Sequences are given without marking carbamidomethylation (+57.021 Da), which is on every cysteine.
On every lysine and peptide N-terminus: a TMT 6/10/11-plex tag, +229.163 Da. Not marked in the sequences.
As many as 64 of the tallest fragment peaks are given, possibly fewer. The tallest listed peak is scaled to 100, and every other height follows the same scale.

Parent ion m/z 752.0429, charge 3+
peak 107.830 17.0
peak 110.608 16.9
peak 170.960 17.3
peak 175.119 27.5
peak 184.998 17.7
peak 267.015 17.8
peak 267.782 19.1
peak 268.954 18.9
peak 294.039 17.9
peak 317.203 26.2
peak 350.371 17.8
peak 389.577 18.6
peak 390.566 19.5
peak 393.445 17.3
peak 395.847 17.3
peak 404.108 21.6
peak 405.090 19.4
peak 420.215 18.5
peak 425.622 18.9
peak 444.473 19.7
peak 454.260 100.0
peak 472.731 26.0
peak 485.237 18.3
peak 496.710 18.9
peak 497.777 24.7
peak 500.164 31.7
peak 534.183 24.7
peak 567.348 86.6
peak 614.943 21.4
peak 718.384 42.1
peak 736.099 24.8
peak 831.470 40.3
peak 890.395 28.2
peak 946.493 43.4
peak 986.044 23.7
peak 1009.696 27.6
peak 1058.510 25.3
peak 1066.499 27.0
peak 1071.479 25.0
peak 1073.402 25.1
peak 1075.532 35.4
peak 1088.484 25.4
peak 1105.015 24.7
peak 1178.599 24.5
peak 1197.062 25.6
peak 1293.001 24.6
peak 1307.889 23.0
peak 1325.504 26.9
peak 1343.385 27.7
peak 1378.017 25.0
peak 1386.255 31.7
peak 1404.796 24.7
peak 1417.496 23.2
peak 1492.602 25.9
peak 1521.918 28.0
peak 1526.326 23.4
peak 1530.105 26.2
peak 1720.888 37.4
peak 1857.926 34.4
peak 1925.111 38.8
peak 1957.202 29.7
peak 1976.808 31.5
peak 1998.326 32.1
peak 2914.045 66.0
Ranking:
* SHLPDDGDLEDLNSLTQR (prob. 99%)
Modifications: only the fixed ones | Calculated mass: 2253.1076 Da | Mass error: -0.3 ppm | Share of listed intensity explained: 27% | Cleavages seen: 9 of 17 | Protein match: Calponin-homology (CH) domain-containing protein (MGAL_10B064526, A0A8B6E5J1) | Location: 741-758 | Taxon: Mytilus galloprovincialis | Neutral mass: 2253.107 Da | Order not fixed by the main ion series: P4-D8, N13-Q17
Assignments:
175.12 y1
317.20 b1
454.26 b2
500.16 PDDGD internal
567.35 b3
718.38 y6
831.47 y7
946.49 y8
1058.51 y9-NH3
1066.50 b8
1075.53 y9

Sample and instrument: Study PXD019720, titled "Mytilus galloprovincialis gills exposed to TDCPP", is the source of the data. The biological material was derived from Mytilus galloprovincialis. Digestion of the proteins employed trypsin. Acquired on LTQ Orbitrap Elite.